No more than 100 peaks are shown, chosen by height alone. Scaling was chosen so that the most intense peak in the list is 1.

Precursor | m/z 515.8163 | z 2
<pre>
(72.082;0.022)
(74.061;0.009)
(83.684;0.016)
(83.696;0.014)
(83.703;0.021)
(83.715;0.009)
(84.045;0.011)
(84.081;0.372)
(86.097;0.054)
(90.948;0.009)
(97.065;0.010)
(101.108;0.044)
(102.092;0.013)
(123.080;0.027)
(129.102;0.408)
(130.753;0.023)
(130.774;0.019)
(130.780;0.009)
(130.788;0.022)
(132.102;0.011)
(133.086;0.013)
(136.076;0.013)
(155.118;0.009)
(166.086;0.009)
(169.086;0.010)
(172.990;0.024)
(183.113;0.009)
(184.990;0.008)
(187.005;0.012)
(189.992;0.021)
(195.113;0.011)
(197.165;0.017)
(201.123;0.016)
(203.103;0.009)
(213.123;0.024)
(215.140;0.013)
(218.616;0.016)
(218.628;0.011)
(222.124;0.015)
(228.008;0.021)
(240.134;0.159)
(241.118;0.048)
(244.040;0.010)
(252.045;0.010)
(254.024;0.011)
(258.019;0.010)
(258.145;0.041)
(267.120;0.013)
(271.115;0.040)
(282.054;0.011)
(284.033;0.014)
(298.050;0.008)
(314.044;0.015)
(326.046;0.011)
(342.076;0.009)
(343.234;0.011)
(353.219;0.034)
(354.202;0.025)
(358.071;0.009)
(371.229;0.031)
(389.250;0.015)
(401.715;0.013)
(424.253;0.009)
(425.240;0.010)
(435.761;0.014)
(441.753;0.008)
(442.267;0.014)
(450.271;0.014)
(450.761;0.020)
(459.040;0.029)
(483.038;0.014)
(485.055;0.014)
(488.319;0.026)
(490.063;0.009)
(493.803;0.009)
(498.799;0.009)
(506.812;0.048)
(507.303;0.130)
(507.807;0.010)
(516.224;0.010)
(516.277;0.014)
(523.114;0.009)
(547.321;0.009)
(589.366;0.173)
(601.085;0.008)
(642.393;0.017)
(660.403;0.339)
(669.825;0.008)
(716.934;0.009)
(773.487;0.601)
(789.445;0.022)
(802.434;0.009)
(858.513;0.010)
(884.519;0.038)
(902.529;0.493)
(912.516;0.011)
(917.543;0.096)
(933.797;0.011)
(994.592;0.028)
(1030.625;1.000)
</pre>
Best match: KELATVRTI, very strong
Formula: C45H83N13O14
Calculated monoisotopic mass: 1029.6182 Da
Protein match: Large ribosomal subunit protein uL6 (RPL9, P32969)
Protein positions: 65-73
Residues the ladder does not order: R7-T8
Assignments:
1030.625  precursor
773.487  y7
902.529  y8
84.081  Imm-K-17
660.403  y6
589.366  y5
240.134  b2-18
507.303  precursor-17^2
86.097  Imm-L/I
506.812  precursor-18^2
241.118  b2-17
101.108  a1
258.145  b2
884.519  y8-18
353.219  b3-18
371.229  b3
488.319  y4
354.202  b3-17
213.123  b4-17^2
72.082  Imm-V
201.123  internal TV
389.250  y3
450.271  b8^2
442.267  b4
215.140  y2-18
84.045  Imm-E-18
343.234  a3
132.102  y1
425.240  b4-17
507.807  precursor-17^2 M+1
424.253  b4-18
183.113  internal TV-18
74.061  Imm-T
441.753  b8-17^2

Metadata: Source organism: Homo sapiens. Enzyme field: none; sample not digested. The instrument was orbitrap.